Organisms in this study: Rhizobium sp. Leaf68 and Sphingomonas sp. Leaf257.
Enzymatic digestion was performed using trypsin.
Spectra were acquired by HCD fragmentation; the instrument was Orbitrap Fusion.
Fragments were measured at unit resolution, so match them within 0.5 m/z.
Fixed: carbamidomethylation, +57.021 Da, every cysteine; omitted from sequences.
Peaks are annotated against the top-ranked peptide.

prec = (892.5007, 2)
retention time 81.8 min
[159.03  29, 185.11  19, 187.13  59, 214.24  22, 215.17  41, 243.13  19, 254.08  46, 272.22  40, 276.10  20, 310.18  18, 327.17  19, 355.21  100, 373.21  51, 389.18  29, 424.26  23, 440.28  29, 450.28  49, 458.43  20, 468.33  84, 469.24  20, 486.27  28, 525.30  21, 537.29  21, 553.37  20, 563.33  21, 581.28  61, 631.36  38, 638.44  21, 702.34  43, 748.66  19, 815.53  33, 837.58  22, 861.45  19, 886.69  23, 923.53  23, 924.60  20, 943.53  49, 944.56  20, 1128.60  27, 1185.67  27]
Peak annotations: 187.13 (a2), 215.17 (b2), 254.08 (b3-H2O), 272.22 (b3), 276.10 (y2), 355.21 (b4-H2O), 373.21 (b4), 389.18 (y3), 468.33 (b5-H2O), 469.24 (b5-H2O iso1), 486.27 (b5), 631.36 (y6), 638.44 (b7-H2O), 702.34 (y7), 815.53 (y8), 886.69 (y9), 943.53 (y10), 944.56 (y10 iso1), 1128.60 (y13), 1185.67 (y14)
Interpretation: TLGTILGGGAGALAGNAIEK
Confidence: firm
Monoisotopic mass: 1782.9840 Da
Precursor mass error: +1.6 ppm
Matched intensity: 62%
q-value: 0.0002
Precursor neutral mass: 1782.987 Da